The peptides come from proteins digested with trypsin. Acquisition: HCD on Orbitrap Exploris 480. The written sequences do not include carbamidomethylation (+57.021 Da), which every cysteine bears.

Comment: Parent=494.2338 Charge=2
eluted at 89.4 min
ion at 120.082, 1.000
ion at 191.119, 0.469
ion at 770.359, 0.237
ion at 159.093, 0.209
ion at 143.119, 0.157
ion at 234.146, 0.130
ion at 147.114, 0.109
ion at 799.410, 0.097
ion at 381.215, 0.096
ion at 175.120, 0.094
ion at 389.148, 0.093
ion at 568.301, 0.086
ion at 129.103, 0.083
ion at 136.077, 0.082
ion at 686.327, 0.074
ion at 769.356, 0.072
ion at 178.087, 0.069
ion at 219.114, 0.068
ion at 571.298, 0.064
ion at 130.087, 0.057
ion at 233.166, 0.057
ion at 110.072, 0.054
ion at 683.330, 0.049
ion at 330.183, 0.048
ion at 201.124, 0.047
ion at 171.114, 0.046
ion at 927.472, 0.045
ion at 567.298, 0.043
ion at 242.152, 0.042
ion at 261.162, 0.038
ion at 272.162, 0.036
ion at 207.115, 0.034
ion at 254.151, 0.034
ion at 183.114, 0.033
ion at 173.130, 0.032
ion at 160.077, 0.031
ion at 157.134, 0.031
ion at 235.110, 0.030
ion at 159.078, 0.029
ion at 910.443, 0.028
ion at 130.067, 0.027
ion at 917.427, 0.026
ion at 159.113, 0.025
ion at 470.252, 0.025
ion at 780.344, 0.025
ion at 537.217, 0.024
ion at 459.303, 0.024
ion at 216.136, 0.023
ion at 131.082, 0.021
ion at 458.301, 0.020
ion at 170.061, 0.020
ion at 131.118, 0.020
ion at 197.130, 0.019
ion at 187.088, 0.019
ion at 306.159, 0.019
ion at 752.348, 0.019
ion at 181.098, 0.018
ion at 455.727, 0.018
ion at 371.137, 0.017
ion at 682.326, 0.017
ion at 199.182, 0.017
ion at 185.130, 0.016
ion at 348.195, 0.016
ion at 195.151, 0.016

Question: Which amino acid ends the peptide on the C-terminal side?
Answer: K = lysine.

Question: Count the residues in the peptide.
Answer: 8 amino acid residues.

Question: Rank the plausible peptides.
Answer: {"AFSDWFSK": "99%"}

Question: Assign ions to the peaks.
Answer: y1 at 147.11, y2 at 234.15, y3 at 381.22, y4 at 567.30, y5 at 682.33, y6 at 769.36, b2 at 219.11, y1-H2O at 129.10, y1-NH3 at 130.09, y2-H2O at 216.14, a2 at 191.12, internal-FS-CO at 207.12, internal-FS at 235.11, internal-SDW-H2O at 371.14, internal-SDW at 389.15, imm. F at 120.08, imm. W at 159.09

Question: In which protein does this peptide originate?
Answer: Uncharacterized protein (A0A8R2QYI5), residues 100 to 107.

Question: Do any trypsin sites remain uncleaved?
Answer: No.

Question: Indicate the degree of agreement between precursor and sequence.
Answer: The theoretical m/z is 494.2322, which gives an error of +3.3 ppm.